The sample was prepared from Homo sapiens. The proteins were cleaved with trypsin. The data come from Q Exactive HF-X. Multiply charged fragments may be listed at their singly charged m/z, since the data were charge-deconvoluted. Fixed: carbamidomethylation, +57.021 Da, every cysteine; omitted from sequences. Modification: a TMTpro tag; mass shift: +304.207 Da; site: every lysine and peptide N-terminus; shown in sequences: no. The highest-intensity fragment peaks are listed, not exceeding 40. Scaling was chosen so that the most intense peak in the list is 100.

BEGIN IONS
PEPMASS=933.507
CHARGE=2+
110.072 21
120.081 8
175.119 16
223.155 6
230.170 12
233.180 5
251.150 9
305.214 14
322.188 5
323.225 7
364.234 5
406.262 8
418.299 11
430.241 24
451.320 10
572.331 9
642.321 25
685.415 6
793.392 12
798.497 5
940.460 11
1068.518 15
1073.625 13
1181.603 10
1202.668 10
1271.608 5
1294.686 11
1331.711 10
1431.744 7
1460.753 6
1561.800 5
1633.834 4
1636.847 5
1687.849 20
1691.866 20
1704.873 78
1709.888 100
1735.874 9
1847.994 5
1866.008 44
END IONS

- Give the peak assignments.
  175.119 y1, 322.188 y2, 572.331 y4, 685.415 y5, 798.497 y6, 1073.625 y8, 1202.668 y9, 1331.711 y10, 1460.753 y11, 406.262 b1, 793.392 b4, 940.460 b5, 1068.518 b6, 1181.603 b7, 1294.686 b8, 1431.744 b9, 1866.008 precursor, 364.234 internal LLH, 110.072 imm H, 120.081 imm F, 305.214 intact tag

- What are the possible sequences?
  TEEEFQLLHIFR
Probability correct: 99%
Other candidates: -

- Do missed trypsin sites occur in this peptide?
  Zero missed sites.